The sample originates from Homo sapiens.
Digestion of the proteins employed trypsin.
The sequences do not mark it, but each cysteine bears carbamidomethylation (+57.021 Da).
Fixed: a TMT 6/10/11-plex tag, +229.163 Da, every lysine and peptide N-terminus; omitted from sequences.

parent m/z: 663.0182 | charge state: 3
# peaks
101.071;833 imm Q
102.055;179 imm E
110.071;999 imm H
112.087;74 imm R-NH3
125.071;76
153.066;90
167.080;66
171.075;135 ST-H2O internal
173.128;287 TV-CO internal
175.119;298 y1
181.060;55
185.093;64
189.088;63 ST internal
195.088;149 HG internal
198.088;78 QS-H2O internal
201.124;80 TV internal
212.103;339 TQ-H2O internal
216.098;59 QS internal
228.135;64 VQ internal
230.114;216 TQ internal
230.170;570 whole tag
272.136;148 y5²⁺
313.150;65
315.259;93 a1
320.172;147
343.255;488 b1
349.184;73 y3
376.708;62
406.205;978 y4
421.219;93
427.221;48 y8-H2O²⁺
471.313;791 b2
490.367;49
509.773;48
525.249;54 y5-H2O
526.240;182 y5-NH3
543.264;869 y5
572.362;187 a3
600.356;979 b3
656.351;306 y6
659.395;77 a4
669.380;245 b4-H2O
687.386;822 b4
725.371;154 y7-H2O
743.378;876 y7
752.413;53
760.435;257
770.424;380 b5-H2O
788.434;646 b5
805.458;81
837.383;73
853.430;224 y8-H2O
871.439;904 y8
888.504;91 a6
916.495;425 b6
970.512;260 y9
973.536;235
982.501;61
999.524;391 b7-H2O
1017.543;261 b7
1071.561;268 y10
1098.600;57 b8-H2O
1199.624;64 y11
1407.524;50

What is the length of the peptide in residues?
It has 16 residues.

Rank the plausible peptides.
LQESTQTVQSLHGSSR [0.99]

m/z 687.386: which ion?
What appears at m/z 687.386 is b4, namely the first 4 residues (LQES), charge 1+.